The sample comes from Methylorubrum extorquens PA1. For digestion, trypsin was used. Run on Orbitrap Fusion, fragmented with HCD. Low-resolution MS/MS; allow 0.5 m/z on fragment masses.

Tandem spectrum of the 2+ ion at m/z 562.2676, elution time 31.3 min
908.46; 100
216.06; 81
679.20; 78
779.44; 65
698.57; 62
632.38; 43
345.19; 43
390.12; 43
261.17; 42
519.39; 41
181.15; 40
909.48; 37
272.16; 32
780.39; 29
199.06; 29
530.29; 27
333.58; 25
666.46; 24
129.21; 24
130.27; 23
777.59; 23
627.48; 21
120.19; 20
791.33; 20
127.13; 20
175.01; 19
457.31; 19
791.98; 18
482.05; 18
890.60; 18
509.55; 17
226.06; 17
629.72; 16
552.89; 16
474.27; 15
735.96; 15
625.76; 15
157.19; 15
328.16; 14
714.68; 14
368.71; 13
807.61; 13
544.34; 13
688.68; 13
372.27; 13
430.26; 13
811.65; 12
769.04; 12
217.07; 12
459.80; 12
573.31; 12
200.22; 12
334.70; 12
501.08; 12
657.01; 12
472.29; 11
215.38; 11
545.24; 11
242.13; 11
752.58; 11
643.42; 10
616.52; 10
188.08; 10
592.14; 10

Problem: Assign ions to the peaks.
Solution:
  120.19 imm(F)
  188.08 a2
  199.06 b2-NH3
  216.06 b2
  261.17 y3
  328.16 b3-NH3
  345.19 b3
  372.27 y4-H2O
  390.12 y4 or y7²⁺
  474.27 b4-H2O
  519.39 y5
  632.38 y6
  779.44 y7
  780.39 y7 M+1
  908.46 y8
  909.48 y8 M+1

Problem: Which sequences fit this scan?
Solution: SQEFLEEGGK (0.99)

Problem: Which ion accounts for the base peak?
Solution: m/z 908.46 = y8; the last 8 residues (EFLEEGGK), charge 1+.

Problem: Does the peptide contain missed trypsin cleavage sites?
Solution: None were missed.

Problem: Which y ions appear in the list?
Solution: y3, y5, y6, y7 and y8.

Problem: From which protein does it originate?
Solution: Phosphomethylpyrimidine synthase (thiC, A0AAX3WLL3), residues 614 to 623.